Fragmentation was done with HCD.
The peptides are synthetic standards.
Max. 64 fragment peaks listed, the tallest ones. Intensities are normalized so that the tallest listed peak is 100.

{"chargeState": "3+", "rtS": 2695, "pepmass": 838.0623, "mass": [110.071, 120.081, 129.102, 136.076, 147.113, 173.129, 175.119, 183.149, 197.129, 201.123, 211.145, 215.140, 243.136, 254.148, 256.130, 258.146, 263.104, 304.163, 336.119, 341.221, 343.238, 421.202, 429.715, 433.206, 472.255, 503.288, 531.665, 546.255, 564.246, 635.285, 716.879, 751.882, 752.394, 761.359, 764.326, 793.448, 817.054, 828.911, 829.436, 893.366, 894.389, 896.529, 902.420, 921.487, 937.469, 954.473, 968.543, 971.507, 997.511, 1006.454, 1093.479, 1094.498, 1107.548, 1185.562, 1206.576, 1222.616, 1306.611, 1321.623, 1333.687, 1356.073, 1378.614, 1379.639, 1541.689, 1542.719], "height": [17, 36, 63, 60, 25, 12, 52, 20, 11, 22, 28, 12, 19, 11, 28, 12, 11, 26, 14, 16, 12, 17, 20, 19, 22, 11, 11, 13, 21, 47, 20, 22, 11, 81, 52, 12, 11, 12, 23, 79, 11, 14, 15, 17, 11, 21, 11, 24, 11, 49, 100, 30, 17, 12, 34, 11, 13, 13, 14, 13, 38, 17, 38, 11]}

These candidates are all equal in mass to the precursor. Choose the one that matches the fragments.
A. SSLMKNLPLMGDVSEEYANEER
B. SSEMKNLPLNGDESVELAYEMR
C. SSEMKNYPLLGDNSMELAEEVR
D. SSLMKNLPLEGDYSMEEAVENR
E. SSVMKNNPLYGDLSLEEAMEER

Which one? E, SSVMKNNPLYGDLSLEEAMEER. Matched b and y fragment ions: 3 for A, 1 for B, 1 for C, 1 for D and 16 for E.

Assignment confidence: 0.99
Annotated peaks: {"immonium Y": 136.076, "int LS-CO": 173.129, "y(1)": 175.119, "int PL-CO": 183.149, "int LS": 201.123, "int PL": 211.145, "int LE-CO": 215.140, "int LE": 243.136, "b(3)-H2O": 256.130, "y(2)": 304.163, "int YGD": 336.119, "b(8)-NH3++": 421.202, "b(8)++": 429.715, "y(3)": 433.206, "int PLYGD": 546.255, "y(4)": 564.246, "y(5)": 635.285, "b(7)": 761.359, "y(6)": 764.326, "y(7)": 893.366, "b(9)-NH3": 954.473, "b(9)": 971.507, "y(8)": 1006.454, "y(9)": 1093.479, "y(10)": 1206.576, "b(12)": 1306.611, "y(12)": 1378.614, "y(13)": 1541.689}